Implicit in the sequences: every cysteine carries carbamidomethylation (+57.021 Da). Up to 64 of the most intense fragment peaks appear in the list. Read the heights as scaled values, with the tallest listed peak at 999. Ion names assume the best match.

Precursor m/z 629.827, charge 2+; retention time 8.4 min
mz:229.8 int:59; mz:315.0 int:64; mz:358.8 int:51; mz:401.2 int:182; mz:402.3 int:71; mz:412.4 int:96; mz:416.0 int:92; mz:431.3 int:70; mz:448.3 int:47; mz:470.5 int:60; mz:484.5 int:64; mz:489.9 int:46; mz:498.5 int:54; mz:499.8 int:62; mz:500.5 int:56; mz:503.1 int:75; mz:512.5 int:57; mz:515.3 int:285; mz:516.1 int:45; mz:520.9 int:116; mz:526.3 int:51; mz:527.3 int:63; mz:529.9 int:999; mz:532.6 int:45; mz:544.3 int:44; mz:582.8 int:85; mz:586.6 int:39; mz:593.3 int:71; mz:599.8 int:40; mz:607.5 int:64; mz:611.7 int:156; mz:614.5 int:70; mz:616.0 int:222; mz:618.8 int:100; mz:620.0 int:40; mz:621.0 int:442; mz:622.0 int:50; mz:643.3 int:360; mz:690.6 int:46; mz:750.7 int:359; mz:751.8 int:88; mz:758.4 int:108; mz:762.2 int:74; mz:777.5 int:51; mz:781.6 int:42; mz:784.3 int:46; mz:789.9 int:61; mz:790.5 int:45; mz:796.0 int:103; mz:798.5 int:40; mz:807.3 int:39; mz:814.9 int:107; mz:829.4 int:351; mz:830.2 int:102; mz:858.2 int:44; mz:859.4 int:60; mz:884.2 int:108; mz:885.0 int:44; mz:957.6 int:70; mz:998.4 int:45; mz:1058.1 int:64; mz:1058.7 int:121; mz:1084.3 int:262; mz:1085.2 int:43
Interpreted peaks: 401.2 -> y3 | 515.3 -> y4 | 643.3 -> y5 | 758.4 -> y6 | 829.4 -> y7 | 1058.7 -> y9 | 529.9 -> y9^2+ | 1084.3 -> b10 | 520.9 -> y9-H2O^2+ | 412.4 -> b4-H2O | 621.0 -> precursor-H2O^2+ | 830.2 -> y7 isotope | 1085.2 -> b10 isotope
Leading candidate: SITQADKNPER, secure
Modifications: none; Molecular formula: C51H87N17O20; Theoretical neutral mass: 1257.6313 Da; Share of listed intensity explained: 49%; Cleavages seen: 7 of 10; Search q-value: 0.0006; From protein: Uncharacterized protein YpmB (C8U37_10781, A0A2T5ILM2); Taxon: Trichococcus patagoniensis; Measured neutral mass: 1257.639 Da

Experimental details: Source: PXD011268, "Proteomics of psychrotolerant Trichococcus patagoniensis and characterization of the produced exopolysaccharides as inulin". Organism: Trichococcus patagoniensis. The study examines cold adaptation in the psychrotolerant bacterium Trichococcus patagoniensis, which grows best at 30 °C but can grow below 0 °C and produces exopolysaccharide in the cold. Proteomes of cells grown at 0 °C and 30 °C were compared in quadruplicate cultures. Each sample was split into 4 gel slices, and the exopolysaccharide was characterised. Sample details: strain: DSM 18806T; material: cells; treatment: growth at 30 °C; extract: French press lysate, in-gel tryptic digest; fraction: gel slice d. Cleavage enzyme: trypsin. Spectra were recorded on LTQ Orbitrap using CID fragmentation. Low-resolution MS/MS; allow 0.5 m/z on fragment masses.